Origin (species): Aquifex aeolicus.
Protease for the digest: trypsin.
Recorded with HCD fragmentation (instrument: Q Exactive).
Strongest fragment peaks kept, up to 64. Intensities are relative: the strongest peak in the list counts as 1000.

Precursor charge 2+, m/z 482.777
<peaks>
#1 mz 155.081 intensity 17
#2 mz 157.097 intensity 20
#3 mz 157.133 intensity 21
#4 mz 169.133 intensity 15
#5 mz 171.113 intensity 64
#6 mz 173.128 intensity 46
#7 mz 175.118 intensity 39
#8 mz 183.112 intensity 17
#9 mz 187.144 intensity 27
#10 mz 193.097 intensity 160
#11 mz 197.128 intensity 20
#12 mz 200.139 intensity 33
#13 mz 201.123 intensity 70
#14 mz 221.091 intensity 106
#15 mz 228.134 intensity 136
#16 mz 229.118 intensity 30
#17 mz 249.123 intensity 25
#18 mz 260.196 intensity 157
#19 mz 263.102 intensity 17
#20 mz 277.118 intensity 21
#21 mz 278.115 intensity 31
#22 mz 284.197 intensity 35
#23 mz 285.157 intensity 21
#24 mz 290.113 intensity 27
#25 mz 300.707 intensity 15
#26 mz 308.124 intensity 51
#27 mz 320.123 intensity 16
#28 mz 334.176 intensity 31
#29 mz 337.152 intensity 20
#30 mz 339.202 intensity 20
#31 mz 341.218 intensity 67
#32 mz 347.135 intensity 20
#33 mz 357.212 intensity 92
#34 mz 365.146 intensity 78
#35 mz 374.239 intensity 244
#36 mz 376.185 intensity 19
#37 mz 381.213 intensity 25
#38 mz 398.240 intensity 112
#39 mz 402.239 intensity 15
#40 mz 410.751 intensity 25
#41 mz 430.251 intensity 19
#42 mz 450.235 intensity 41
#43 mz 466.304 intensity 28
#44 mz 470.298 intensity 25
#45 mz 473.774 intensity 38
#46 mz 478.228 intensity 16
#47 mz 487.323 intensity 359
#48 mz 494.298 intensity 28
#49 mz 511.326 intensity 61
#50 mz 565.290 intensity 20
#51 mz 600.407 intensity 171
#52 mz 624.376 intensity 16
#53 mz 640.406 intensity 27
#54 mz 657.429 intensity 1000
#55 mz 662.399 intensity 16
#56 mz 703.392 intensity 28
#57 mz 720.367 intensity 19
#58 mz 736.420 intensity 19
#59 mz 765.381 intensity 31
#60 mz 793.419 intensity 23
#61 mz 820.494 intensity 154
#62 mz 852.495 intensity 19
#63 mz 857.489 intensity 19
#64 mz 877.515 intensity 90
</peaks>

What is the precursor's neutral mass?
963.539 Da, i.e. (m/z − 1.00728) × 2.

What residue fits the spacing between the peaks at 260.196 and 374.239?
The match is asparagine (N): gap 114.043, residue mass 114.043.

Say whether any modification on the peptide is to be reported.
No modifications to list.

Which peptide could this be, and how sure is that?
SGYGIINLK
Assignment confidence: 99%

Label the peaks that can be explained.
171.11 internal GI | 193.10 internal GY-CO | 200.14 internal IN-CO | 221.09 internal GY | 228.13 internal IN | 260.20 y2 | 278.12 internal GYG | 284.20 internal GII | 290.11 b3-H2O | 300.71 y5++ | 308.12 b3 | 334.18 internal YGI | 337.15 a4 | 341.22 internal IIN | 347.14 b4-H2O | 357.21 y3-NH3 | 365.15 b4 | 374.24 y3 | 398.24 internal GIIN | 402.24 y7-NH3++ | 410.75 y7++ | 450.24 a5 | 470.30 y4-NH3 | 473.77 prec-H2O++ | 478.23 b5 | 487.32 y4 | 600.41 y5 | 640.41 y6-NH3 | 657.43 y6 | 820.49 y7 | 877.52 y8

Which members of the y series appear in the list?
y2, y3, y4, y5, y6, y7 and y8.

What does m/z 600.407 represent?
It is y5 at m/z 600.407: the last 5 residues (IINLK), charge 1+.

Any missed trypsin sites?
Count: 0.